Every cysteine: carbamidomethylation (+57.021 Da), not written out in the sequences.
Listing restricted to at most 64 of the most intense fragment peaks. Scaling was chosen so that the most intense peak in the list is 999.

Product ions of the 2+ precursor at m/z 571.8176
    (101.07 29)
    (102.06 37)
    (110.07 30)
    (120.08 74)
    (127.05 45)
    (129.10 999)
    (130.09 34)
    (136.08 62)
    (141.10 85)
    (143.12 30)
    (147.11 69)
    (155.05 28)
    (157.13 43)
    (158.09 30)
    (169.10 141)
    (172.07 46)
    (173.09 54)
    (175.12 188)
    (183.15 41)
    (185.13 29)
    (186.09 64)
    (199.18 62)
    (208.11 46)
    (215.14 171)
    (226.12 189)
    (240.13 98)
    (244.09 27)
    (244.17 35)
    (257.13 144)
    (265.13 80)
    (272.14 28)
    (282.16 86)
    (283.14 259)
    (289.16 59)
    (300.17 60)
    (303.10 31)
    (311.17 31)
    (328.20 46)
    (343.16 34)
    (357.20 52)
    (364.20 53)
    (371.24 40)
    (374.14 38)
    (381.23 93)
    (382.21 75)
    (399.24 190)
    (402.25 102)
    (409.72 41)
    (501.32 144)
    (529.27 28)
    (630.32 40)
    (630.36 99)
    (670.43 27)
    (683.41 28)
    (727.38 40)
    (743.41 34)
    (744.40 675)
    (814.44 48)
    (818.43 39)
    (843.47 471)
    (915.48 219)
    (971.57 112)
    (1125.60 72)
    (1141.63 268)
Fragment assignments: [(744.40, "y6"), (843.47, "y7"), (283.14, "b3-NH3"), (399.24, "b4"), (175.12, "y1"), (501.32, "y4"), (971.57, "y8"), (402.25, "y3"), (630.36, "y5"), (381.23, "b4-H2O"), (282.16, "b3-H2O"), (382.21, "b4-NH3"), (300.17, "b3"), (289.16, "y2"), (172.07, "b2"), (727.38, "y6-NH3"), (371.24, "a4"), (102.06, "E immonium"), (343.16, "int VNE"), (158.09, "y1-NH3"), (155.05, "b2-NH3"), (272.14, "y2-NH3"), (244.09, "int NE")]
Proposed peptide: GNKVNEVLNR
Match confidence: 0.99
Calculated monoisotopic mass: 1141.6204 Da | Explained intensity: 44% | Cleavages seen: 8 of 9 | From protein: GTP-binding protein 4 (Gtpbp4, Q99ME9) | Protein positions: 350-359 | Taxon: Mus musculus | Order not fixed by the main ion series: G1-N2

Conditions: Sample organism: Mus musculus. The protein sample was treated with trypsin for digestion. The mass spectrometer was Q Exactive HF. Fragment m/z values are singly charged equivalents where a charge could be assigned, and as recorded otherwise.